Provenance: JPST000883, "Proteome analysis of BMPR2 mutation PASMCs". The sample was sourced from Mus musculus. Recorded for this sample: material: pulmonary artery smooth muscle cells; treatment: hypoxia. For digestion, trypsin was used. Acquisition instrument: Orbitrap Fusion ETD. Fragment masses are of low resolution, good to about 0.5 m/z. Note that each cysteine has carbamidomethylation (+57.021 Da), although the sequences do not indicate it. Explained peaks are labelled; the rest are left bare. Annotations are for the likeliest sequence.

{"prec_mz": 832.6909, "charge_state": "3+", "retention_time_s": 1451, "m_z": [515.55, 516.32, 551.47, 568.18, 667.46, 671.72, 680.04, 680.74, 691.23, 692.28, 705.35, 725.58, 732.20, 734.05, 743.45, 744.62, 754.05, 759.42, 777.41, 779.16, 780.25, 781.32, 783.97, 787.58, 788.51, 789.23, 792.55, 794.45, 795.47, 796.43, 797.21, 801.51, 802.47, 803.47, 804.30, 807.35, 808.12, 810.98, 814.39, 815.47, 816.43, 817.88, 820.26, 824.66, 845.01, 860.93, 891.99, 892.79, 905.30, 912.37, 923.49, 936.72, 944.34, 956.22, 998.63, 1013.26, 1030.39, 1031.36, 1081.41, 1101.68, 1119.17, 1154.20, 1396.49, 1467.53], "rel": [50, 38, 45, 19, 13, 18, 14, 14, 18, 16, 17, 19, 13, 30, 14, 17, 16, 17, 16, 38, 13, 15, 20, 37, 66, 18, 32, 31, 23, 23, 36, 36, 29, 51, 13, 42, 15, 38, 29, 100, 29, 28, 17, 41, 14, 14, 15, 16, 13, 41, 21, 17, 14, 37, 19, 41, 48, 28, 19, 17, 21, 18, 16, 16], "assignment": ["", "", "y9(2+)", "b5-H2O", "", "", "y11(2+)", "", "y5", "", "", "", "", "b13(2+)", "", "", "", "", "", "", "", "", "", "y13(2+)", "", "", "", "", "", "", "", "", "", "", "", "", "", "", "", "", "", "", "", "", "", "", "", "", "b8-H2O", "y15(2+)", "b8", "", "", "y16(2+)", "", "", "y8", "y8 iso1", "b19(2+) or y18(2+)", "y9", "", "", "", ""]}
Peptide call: TAYSYSSYSQQEAPNQNQNCR (90%)
PTMs: only the fixed ones
Molecular formula: C102H150N32O40S
Calculated monoisotopic mass: 2495.0408 Da
Precursor mass error: +4.0 ppm
Intensity explained: 23%
Bonds covered: 7 of 20
Protein: Cell cycle progression protein 1 (Ccpg1, Q640L3)
Position in protein: 564-584